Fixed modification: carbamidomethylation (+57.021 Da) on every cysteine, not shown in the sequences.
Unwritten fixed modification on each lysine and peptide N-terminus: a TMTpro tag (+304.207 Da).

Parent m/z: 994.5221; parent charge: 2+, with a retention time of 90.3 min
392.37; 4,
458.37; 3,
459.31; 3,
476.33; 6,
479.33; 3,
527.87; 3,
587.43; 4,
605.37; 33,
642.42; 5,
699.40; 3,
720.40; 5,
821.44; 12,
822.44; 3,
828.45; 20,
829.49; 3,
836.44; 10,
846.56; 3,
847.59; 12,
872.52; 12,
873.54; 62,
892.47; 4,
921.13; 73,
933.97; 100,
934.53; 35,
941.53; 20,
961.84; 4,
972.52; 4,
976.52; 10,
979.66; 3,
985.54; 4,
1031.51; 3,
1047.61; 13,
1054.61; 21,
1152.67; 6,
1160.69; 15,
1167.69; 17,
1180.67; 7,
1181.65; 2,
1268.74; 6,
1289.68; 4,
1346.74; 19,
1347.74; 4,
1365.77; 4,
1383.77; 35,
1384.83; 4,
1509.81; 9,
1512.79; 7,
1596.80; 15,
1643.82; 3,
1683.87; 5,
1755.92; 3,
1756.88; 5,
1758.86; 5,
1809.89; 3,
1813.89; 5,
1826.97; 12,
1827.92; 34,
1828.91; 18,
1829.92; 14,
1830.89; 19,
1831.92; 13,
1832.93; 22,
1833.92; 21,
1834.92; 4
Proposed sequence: SSYGEILLTDEMLGR
Chance of being right: 0.99
Not ruled out: none found
PTMs: only the fixed ones | Elemental formula: C80[13C]7H143N19[15N]2O29S | Theoretical neutral mass: 1987.0257 Da | Precursor error: +2.0 ppm | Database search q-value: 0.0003 | Protein: tRNA adenosine deaminase-associated protein (KY5_3925, A0A291QBV0) | Location: 81-95 | Observed mass: 1987.030 Da | Stretches of unproven order: none
Peak labels: {"y4": 476.33, "y5": 605.37, "y6": 720.40, "y7": 821.44, "y8": 934.53, "y9": 1047.61, "y10": 1160.69, "y11": 1289.68, "y12": 1346.74, "y13": 1509.81, "y14": 1596.80, "b1": 392.37, "b2": 479.33, "b3": 642.42, "b4": 699.40, "b5": 828.45, "b6": 941.53, "b7": 1054.61, "b8": 1167.69, "b9": 1268.74, "b10": 1383.77, "b11": 1512.79, "b12": 1643.82, "b13": 1756.88, "b14": 1813.89, "y4-H2O": 458.37, "y4-NH3": 459.31, "y5-H2O": 587.43, "b10-H2O": 1365.77, "precursor-H2O^2": 985.54, "y7 iso1": 822.44, "b5 iso1": 829.49, "y12 iso1": 1347.74, "b10 iso1": 1384.83}

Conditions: Sample from Streptomyces formicae. Sample details: material: whole-cell biomass; medium: SFM agar; time: 5 days growth. The digestion used trypsin. Mass spectrometer: Orbitrap Eclipse. Fragmentation method: CID. Low-resolution MS/MS; allow 0.5 m/z on fragment masses.